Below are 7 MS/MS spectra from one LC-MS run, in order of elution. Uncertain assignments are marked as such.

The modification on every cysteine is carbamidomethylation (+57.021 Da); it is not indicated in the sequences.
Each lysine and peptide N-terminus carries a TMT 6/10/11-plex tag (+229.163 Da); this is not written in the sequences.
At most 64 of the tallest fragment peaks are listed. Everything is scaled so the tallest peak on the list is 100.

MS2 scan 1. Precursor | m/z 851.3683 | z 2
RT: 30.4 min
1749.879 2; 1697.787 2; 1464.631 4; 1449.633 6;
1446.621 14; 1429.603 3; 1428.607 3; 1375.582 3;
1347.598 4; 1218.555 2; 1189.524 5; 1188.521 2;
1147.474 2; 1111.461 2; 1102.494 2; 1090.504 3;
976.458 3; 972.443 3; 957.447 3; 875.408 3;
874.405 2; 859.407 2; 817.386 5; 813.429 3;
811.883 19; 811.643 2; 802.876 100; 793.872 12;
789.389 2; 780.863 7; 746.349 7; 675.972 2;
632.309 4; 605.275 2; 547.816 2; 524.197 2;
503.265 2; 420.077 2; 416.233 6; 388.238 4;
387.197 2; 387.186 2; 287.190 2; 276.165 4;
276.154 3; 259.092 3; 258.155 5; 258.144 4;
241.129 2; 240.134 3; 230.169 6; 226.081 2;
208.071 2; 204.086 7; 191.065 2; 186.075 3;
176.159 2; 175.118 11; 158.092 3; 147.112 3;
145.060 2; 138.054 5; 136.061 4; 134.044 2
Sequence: GESENAGT[+79.9663]NQETR - 75%; or GESENAGTNQET[+79.9663]R - 20%
Too few site-determining ions to place the modification firmly.
Fragment matches (first sequence): 175.118 y1 | 746.349 b5 | 416.233 b2 | 230.169 whole tag | 258.155 y2-H2O | 817.386 b6 | 276.165 y2 | 632.309 b4 | 388.238 a2 | 158.092 y1-NH3 | 957.447 b8-H3PO4 | 972.443 y9-H3PO4 | 789.389 a6 | 874.405 b7 | 387.197 y3-H2O | 503.265 b3 | 1188.521 y11-H3PO4 | 287.190 b1

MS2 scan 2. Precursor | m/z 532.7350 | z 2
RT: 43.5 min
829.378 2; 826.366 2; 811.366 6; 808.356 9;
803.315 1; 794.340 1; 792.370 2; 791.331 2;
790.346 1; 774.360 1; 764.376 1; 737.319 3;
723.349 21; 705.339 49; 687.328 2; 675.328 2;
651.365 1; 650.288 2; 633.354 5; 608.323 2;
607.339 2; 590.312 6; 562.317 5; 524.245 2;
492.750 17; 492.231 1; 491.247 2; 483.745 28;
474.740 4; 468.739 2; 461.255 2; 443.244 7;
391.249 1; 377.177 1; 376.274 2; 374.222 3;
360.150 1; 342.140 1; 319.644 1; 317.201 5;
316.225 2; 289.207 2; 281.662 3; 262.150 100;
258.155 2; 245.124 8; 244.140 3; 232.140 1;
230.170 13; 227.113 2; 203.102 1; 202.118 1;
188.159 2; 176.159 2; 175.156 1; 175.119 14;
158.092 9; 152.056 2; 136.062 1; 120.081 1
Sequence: SGS[+79.9663]FDSR - 99%
Fragment matches: 262.150 y2 | 705.339 b5-H3PO4 | 483.745 prec-H3PO4^2 | 175.119 y1 | 230.170 whole tag | 158.092 y1-NH3 | 245.124 y2-NH3 | 443.244 b3-H3PO4 | 590.312 b4-H3PO4 | 317.201 b1 | 244.140 y2-H2O | 374.222 b2 | 792.370 b6-H3PO4 | 289.207 a1 | 524.245 y4 | 650.288 y6-H3PO4 | 803.315 b5 | 360.150 y3-NH3 | 120.081 imm F | 377.177 y3

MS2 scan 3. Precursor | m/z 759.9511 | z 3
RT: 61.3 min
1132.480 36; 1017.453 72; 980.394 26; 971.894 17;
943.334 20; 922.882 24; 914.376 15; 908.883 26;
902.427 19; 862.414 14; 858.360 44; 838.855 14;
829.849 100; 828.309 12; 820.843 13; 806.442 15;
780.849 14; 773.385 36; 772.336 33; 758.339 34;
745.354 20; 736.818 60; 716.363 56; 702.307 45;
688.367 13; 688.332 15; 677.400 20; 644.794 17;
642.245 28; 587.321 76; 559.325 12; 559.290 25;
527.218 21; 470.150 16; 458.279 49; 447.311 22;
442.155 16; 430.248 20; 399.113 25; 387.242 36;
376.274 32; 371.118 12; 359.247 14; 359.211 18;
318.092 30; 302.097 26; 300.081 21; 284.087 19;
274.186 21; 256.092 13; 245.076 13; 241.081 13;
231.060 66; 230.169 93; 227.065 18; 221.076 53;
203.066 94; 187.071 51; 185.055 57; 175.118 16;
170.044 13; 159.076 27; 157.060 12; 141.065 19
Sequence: EAEEGEDDRDS[+79.9663]TNGQDDS - 55%; or EAEEGEDDRDST[+79.9663]NGQDDS - 35%
Too few site-determining ions to place the modification firmly.
Fragment matches (first sequence): 203.066 y2-H2O | 230.169 whole tag | 221.076 y2 | 318.092 y3-H2O | 980.394 b16-H3PO4^2 | 559.290 b3 | 922.882 b15-H3PO4^2 | 745.354 b5 | 430.248 b2 | 359.211 b1 | 688.332 b4

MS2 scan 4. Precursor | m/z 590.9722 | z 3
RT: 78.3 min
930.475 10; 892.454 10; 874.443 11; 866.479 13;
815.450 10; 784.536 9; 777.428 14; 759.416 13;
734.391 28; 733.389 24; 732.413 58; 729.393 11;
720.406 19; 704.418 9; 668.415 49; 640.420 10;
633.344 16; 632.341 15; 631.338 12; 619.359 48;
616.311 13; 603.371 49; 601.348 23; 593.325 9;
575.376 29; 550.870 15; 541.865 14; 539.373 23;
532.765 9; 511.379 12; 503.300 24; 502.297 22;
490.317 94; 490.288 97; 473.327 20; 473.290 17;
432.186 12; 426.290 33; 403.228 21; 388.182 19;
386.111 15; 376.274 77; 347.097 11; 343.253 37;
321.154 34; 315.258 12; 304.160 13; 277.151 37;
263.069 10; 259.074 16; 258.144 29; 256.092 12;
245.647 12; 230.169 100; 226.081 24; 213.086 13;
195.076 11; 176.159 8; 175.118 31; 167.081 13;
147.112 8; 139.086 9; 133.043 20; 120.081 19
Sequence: LM[+15.9949]IEM[+15.9949]DGTENK - 99%
Fragment matches: 230.169 whole tag | 490.288 b2 | 490.317 y2 | 376.274 y1 | 732.413 b4 | 603.371 b3 | 668.415 b4-CH4SO | 619.359 y3 | 343.253 b1 | 426.290 b2-CH4SO | 575.376 a3 | 539.373 b3-CH4SO | 601.348 y3-H2O | 720.406 y4 | 473.290 y2-NH3 | 777.428 y5 | 759.416 y5-H2O | 315.258 a1 | 874.443 y6-H2O | 892.454 y6 | 815.450 b5-CH4SO | 930.475 b6-CH4SO | 263.069 internal M[+15.9949]D | 704.418 a4

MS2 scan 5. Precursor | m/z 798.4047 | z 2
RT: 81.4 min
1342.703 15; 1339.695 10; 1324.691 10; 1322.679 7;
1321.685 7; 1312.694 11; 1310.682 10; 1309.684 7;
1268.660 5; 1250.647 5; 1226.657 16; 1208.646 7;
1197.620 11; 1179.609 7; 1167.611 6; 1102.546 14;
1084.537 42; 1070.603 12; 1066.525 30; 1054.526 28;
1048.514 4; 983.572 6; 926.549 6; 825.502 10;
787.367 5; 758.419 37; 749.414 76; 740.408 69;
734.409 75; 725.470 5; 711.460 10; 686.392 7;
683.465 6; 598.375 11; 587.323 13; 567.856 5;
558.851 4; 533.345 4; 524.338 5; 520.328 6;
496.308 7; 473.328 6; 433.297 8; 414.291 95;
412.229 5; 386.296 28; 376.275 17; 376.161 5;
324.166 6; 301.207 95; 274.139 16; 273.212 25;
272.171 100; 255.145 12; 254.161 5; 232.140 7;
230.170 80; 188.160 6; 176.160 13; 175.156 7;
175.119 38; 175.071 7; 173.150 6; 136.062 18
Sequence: ALPSLNTGSSS[+79.9663]PR - 95%
Fragment matches: 272.171 y2 | 414.291 b2 | 301.207 b1 | 230.170 whole tag | 749.414 prec-H3PO4^2 | 1084.537 y11-H3PO4 | 175.119 y1 | 386.296 a2 | 273.212 a1 | 1226.657 b11-H3PO4 | 1070.603 b9 | 255.145 y2-NH3 | 598.375 b4 | 1197.620 y12-H3PO4 | 711.460 b5 | 825.502 b6 | 175.071 internal SS | 926.549 b7 | 983.572 b8 | 683.465 a5 | 787.367 y8-H3PO4 | 254.161 y2-H2O

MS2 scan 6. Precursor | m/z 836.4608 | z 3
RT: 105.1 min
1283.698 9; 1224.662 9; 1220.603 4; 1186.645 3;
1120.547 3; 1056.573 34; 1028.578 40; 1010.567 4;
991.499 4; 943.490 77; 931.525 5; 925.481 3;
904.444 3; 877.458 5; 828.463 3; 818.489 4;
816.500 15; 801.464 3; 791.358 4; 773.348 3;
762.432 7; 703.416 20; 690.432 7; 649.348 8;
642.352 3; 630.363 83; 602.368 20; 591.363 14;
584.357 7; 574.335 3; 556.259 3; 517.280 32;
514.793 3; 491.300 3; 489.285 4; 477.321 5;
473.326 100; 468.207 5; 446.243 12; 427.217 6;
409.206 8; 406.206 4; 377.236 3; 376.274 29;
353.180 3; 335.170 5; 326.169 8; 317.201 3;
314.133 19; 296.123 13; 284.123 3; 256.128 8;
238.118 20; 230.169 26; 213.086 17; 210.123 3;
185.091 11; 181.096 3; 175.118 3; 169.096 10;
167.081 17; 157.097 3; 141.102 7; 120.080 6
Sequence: SEALPTDLPAPSAPDLTEPK - 99%
Fragment matches: 473.326 y2 | 630.363 b4 | 943.490 b7 | 1028.578 y7 | 1056.573 b8 | 517.280 b3 | 376.274 y1 | 230.169 whole tag | 238.118 internal APS-H2O | 703.416 y4 | 602.368 y3 | 314.133 internal PTD | 213.086 internal PD | 167.081 internal PS-H2O | 816.500 y5 | 296.123 internal PTD-H2O | 446.243 b2 | 185.091 internal PS | 169.096 internal PA | 1283.698 y10 | 1224.662 b10 | 326.169 internal DLP | 256.128 internal APS | 584.357 y3-H2O | 141.102 internal PA-CO | 427.217 internal LPTD | 931.525 y6 | 468.207 internal PSAPD | 1010.567 y7-H2O | 489.285 a3 | 828.463 b6 | 514.793 y7^2 | 1186.645 y9 | 556.259 internal PDLTE | 317.201 b1 | 925.481 b7-H2O | 284.123 internal APD | 157.097 internal PS-CO | 642.352 y10^2 | 353.180 internal PAPS

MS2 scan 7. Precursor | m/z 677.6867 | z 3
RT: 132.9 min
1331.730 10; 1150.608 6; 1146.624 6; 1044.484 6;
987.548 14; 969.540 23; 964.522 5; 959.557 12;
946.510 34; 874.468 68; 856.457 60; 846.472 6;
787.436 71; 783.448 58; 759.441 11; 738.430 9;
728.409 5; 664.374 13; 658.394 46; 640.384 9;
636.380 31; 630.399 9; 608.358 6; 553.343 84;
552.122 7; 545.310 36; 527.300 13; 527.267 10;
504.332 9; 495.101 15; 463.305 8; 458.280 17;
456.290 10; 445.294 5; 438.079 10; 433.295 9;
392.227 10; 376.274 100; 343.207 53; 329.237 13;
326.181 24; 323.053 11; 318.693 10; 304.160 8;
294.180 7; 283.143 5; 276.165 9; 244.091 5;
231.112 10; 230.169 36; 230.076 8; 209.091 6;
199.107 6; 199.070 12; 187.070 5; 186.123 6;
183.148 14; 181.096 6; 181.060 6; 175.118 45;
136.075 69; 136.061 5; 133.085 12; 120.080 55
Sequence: VESLESLYFT[+79.9663]PIPAR - 99%
Fragment matches: 553.343 y5 | 787.436 b5 | 136.075 imm Y | 874.468 b6 | 856.457 b6-H2O | 783.448 y7-H3PO4 | 120.080 imm F | 343.207 y3 | 658.394 b4 | 175.118 y1 | 545.310 b3 | 230.169 whole tag | 946.510 y8-H3PO4 | 636.380 y6-H3PO4 | 326.181 y3-NH3 | 969.540 b7-H2O | 458.280 b2 | 987.548 b7 | 329.237 b1 | 527.300 b3-H2O | 959.557 a7 | 759.441 a5 | 456.290 y4 | 318.693 y6-H3PO4^2 | 392.227 y7-H3PO4^2 | 630.399 a4 | 640.384 b4-H2O | 1146.624 y10-H3PO4 | 1150.608 b8 | 1044.484 y8 | 846.472 a6

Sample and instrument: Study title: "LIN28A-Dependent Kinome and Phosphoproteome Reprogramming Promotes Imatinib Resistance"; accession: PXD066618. Sample: Homo sapiens. The study compares the proteome and phosphoproteome of the K562 chronic myeloid leukemia cell line with an imatinib-resistant derivative (ImR), cultured with or without imatinib, to find mediators of tyrosine kinase inhibitor resistance. Further TMT plexes compare ImR cells with LIN28A shRNA knockdown against scrambled control, and K562 cells overexpressing LIN28A against empty vector. Each run is a high-pH fraction of one multiplexed TMT-11plex pool, so conditions are mixed within each run. Conditions of this sample: material: cells; medium: IMDM with GlutaMAX and 10% fetal bovine serum; extract: pSer/pThr phosphopeptides (Ti4+-IMAC). Digestion protease: trypsin. Peptides were fragmented with HCD and the spectra were recorded on Q Exactive Plus.